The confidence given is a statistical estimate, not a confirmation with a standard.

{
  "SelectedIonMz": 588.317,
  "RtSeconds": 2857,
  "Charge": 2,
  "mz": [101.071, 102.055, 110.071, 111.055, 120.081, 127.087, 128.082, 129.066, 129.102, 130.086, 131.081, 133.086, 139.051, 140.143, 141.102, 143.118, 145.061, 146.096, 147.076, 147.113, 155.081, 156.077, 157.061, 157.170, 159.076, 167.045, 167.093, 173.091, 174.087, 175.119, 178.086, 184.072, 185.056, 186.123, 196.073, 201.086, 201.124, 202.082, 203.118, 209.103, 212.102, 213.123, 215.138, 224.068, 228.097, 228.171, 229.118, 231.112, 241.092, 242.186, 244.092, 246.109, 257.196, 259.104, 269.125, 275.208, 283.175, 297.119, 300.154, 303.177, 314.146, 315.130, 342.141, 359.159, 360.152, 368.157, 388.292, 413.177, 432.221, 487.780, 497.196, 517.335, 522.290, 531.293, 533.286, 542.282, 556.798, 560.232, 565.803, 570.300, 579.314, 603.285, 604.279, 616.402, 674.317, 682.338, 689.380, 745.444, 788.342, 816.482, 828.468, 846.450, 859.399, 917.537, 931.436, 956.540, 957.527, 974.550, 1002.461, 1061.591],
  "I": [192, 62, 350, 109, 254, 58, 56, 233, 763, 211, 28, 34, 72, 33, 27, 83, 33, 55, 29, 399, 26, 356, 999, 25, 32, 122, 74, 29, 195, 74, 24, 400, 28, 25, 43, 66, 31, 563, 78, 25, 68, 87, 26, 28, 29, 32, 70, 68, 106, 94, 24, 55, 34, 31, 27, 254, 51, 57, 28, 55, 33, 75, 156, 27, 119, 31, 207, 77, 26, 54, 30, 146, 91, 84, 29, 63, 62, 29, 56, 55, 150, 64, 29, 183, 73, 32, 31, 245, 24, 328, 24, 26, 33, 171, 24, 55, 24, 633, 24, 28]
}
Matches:
- [Carbamidomethyl]-GSGTAEVELKK (confidence 80%)
Annotation: 129.10 y1-H2O; 974.55 y9; 202.08 b2; 184.07 b2-H2O; 147.11 y1; 816.48 y7; 275.21 y2; 745.44 y6; 130.09 y1-NH3; 388.29 y3; 174.09 a2; 616.40 y5; 917.54 y8; 342.14 b4-H2O; 579.31 prec-H2O^2; 517.34 y4; 360.15 b4; 241.09 b3-H2O; 242.19 int(LK); 522.29 y10-H2O^2; 531.29 y10^2; 413.18 b5-H2O; 229.12 int(EV); 201.09 int(AE); 102.06 E immonium; 956.54 y9-H2O; 246.11 int(SGT); 487.78 y9^2; 257.20 y2-H2O; 145.06 int(SG); 159.08 int(GT); 201.12 int(EV-CO); 259.10 b3; 173.09 int(TA); 228.10 int(SGT-H2O); 560.23 b6; 300.15 int(AEV); 1061.59 y10; 131.08 int(GT-CO); 359.16 int(GTAE); 155.08 int(TA-H2O); 957.53 y9-NH3; 788.34 b8

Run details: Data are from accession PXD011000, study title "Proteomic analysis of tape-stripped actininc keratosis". The sample is from Homo sapiens. The study evaluates tape stripping of the stratum corneum as a non-invasive way to profile the skin proteome in actinic keratosis. Tape strips from lesional and normal skin of five patients were analysed by label-free LC-MS/MS, each in two technical replicate injections. Sample conditions: material: skin stratum corneum (tape strip); clinical group: actinic keratosis lesion. The digestion used trypsin. MS/MS on Q Exactive, fragmentation by HCD.